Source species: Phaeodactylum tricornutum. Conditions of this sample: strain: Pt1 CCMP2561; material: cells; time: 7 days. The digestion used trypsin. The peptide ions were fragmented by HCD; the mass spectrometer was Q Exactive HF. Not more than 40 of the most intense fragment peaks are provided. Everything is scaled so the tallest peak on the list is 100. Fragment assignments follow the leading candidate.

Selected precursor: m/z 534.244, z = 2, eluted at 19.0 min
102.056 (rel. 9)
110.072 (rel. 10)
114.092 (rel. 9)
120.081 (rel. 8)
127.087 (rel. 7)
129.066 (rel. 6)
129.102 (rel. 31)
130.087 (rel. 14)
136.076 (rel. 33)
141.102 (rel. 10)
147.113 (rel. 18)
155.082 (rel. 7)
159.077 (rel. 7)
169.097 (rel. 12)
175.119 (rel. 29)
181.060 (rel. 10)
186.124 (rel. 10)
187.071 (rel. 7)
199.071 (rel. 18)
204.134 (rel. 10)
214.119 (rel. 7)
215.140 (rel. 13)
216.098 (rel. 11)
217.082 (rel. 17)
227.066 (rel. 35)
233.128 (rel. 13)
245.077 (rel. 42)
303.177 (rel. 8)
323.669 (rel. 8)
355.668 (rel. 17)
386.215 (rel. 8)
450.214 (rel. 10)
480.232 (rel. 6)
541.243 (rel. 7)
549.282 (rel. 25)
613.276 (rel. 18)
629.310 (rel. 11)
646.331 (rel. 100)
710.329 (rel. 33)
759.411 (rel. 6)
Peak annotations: 175.119 = y1, 303.177 = y2, 450.214 = y3, 613.276 = y4, 710.329 = y5, 355.668 = y5++, 245.077 = b2, 386.215 = y3-CH4SO, 646.331 = y5-CH4SO, 323.669 = y5-CH4SO++, 759.411 = y6-CH4SO, 227.066 = b2-H2O, 102.056 = a1, 217.082 = a2, 136.076 = immonium Y
Match: EDIPYM[Oxidation]QR (confidence 99%)
Molecular formula: C45H70N12O16S
Theoretical neutral mass: 1066.4753 Da
Intensity explained: 57%
Source protein: Uncharacterized protein (PHATRDRAFT_50256, B7GDH0)
Protein positions: 105-112
Observed mass: 1066.473 Da
Order taken from the database: E1-D2